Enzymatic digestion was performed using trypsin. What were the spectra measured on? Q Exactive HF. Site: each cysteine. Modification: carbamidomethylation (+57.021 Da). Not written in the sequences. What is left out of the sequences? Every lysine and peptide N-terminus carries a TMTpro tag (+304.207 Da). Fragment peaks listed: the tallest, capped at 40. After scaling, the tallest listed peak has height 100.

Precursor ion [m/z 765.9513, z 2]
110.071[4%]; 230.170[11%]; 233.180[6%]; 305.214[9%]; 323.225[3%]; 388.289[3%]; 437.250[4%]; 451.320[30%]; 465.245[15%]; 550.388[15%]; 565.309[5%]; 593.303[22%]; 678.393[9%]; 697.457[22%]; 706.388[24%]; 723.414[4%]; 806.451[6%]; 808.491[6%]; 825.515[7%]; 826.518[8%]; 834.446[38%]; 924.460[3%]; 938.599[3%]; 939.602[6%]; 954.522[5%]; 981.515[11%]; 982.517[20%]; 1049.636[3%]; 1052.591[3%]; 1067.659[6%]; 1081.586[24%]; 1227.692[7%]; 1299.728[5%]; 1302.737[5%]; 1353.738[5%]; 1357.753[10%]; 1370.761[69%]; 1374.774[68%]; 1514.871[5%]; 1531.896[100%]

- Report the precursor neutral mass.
  The value is 1529.888 Da, the product of (m/z − 1.00728) and 2.

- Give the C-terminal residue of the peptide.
  Lysine, i.e. K.

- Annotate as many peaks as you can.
  305.214 is tag ion, 437.250 is a1, 451.320 is y1, 465.245 is b1, 550.388 is y2, 565.309 is a2, 593.303 is b2, 678.393 is a3, 697.457 is y3, 706.388 is b3, 806.451 is a4, 808.491 is y4-NH3, 825.515 is y4, 834.446 is b4, 938.599 is y5, 981.515 is b5, 1049.636 is y6-NH3

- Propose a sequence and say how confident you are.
  CQLQFVK (almost certain, 99%)

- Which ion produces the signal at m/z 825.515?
  m/z 825.515 is assigned as y4, that is, the last 4 residues (QFVK), charge 1+.

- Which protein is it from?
  MTCL family member 3 (Mtcl3, A0ABK0L8H3), residues 524 to 530.

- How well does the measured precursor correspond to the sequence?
  The error is -0.3 ppm, given a calculated m/z of 765.9515.